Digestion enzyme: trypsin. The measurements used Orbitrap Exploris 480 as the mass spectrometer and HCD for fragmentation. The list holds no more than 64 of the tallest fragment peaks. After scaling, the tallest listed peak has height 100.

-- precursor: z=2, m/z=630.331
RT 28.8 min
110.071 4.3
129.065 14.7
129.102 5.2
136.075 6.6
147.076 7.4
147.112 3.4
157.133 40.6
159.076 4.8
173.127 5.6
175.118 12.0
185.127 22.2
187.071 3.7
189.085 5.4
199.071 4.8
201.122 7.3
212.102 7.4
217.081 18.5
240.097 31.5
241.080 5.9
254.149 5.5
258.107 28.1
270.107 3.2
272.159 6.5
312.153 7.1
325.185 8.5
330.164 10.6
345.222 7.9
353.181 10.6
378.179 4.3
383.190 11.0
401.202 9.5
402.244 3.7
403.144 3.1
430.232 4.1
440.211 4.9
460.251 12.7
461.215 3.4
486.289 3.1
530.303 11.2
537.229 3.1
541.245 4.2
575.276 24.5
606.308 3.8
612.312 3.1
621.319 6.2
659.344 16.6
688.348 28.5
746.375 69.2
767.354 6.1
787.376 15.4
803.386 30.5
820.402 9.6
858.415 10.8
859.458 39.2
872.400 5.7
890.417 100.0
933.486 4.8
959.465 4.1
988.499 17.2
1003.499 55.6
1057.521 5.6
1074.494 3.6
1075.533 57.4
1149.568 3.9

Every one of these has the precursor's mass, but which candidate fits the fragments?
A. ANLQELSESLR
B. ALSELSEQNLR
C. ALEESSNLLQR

ALSELSEQNLR, listed as B. Matched b and y ions stand at 1 for A, 13 for B and 3 for C.

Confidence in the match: 99%
Peak assignments: 157.133 a2; 175.118 y1; 185.127 b2; 254.149 b3-H2O; 272.159 b3; 312.153 internal-LSE-H2O; 330.164 internal-LSE; 383.190 b4-H2O; 401.202 b4; 402.244 y3; 430.232 y7 2+; 530.303 y4; 621.319 p-H2O 2+; 659.344 y5; 746.375 y6; 858.415 b8; 859.458 y7; 988.499 y8; 1057.521 y9-H2O; 1075.533 y9
Likely also present: EQISDIDDAVR, 2+, precursor 630.80. Ions: 258.107 b2; 345.222 y3; 460.251 y4; 575.276 y5; 803.386 y7; 890.417 y8; 1003.499 y9